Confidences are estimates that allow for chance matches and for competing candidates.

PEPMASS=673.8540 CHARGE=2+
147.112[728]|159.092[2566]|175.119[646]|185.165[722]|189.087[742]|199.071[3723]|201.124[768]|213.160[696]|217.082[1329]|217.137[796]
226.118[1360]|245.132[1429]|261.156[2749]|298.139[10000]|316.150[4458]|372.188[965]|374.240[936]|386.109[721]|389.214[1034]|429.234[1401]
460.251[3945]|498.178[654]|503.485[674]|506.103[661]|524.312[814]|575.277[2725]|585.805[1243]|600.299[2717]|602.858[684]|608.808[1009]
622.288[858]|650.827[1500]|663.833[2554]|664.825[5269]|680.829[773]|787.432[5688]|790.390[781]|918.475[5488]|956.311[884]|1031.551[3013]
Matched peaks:
147.112,y1
185.165,internal-VL-CO
189.087,a2
199.071,b2-H2O
201.124,internal-TV
213.160,internal-VL
217.082,b2
217.137,internal-LM-CO
245.132,internal-LM
261.156,y2
298.139,b3-H2O
316.150,b3
372.188,y3-NH3
389.214,y3
429.234,b4
460.251,y4
575.277,y5
787.432,y7
918.475,y8
1031.551,y9
Peptide: DTVLMLVDAQNK
Estimated confidence: near certain
Not ruled out: -
PTMs: none
Molecular formula: C57H99N15O20S
Monoisotopic mass: 1345.6912 Da
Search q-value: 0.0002
From protein: Urea ABC transporter substrate-binding protein (THSYN_07940, A0A2K8U5Q2)
Precursor neutral mass: 1345.693 Da
Stretches of unproven order: D1-T2, L6-V7

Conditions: The sample material stems from Candidatus Thiodictyon syntrophicum str. Cad16. Digest: trypsin. The mass spectrometer used was Q Exactive, with HCD as the fragmentation method.